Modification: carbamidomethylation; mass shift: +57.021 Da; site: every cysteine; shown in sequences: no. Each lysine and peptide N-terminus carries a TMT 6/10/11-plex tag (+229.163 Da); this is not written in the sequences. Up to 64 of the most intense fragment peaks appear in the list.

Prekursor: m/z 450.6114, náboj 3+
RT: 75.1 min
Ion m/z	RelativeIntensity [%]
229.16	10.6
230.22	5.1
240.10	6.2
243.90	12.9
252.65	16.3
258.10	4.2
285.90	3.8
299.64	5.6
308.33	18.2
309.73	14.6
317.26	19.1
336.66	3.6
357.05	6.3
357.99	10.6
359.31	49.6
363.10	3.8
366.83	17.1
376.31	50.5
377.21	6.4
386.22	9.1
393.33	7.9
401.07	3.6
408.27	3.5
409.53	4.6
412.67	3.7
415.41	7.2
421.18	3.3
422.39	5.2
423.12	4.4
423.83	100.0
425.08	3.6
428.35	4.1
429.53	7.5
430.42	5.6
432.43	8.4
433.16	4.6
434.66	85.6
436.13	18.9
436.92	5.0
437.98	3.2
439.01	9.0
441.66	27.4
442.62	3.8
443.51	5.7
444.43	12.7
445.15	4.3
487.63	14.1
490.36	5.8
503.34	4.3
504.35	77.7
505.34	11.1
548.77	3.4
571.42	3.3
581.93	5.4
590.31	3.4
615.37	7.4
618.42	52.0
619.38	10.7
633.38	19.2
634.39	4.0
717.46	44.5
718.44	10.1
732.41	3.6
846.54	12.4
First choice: FLQVEQK
Estimated confidence: very strong
Mods: only the fixed ones
Chemical formula: C57[13C]8H106N12[15N]2O16
Monoisotopic mass: 1348.8120 Da
Precursor error: +0.3 ppm
Intensity explained: 59%
Cleavages seen: 5 of 6
Source protein: 1-phosphatidylinositol 4,5-bisphosphate phosphodiesterase eta-2 (PLCH2, O75038)
Organism: Homo sapiens
Precursor neutral mass: 1348.812 Da
Assigned peaks:
* 376.31 = y1
* 504.35 = y2
* 252.65 = y2++
* 633.38 = y3
* 317.26 = y3++
* 732.41 = y4
* 366.83 = y4++
* 490.36 = b2
* 618.42 = b3
* 309.73 = b3++
* 717.46 = b4
* 359.31 = b4++
* 846.54 = b5
* 423.83 = b5++
* 615.37 = y3-H2O
* 487.63 = y6++ or b6++
* 505.34 = y2 isotope
* 619.38 = b3 isotope
* 634.39 = y3 isotope
* 718.44 = b4 isotope

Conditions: Source species: Homo sapiens. Sample details: fraction: 18. Proteins were digested with trypsin. MS/MS on Orbitrap Fusion Lumos, fragmentation by CID. Low-resolution MS/MS; allow 0.5 m/z on fragment masses.